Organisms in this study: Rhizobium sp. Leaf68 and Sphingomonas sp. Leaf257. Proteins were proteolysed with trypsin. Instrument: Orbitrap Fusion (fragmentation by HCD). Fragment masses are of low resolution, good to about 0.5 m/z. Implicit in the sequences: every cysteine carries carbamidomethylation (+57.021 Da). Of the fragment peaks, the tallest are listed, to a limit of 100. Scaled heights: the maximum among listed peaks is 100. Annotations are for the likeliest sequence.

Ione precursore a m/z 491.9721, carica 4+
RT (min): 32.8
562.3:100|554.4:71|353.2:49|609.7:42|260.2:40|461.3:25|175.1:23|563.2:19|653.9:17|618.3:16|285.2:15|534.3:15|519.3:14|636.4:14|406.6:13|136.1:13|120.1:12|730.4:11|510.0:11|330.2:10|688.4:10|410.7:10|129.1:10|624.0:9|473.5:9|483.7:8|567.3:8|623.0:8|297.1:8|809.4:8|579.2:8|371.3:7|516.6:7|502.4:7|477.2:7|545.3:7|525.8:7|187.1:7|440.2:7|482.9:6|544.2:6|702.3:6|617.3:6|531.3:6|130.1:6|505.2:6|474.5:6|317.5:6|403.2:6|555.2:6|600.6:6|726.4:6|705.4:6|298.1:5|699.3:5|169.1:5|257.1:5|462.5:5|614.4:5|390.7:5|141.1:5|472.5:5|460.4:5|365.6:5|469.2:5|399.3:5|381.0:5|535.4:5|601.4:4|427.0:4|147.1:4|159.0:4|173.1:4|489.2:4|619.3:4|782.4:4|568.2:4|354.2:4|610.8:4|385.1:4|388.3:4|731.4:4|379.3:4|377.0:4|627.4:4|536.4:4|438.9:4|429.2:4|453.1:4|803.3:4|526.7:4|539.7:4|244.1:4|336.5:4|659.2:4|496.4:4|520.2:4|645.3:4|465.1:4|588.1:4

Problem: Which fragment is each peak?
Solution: 175.1 = y1 +R; 388.3 = y3 +GR; 519.3 = y4 +M; 260.2 = y4^2; 705.4 = y6 +AD; 353.2 = y6^2; 410.7 = y7^2 +D; 461.3 = y8^2 +T; 554.4 = y10^2 +GE; 618.3 = y11^2 +Q; 653.9 = y12^2 +A; 285.2 = b2 +HF; 505.2 = b4 +GY; 562.3 = b5 +G; 659.2 = b6 +P; 330.2 = b6^2; 730.4 = b7 +A; 688.4 = y6-NH3; 257.1 = a2; 534.3 = a5; 120.1 = Imm-F; 136.1 = Imm-Y; 520.2 = y4+i; 563.2 = b5+i; 731.4 = b7+i

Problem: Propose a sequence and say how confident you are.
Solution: HFGYGPAQGETDADMGRR
Confidence: very strong, 99%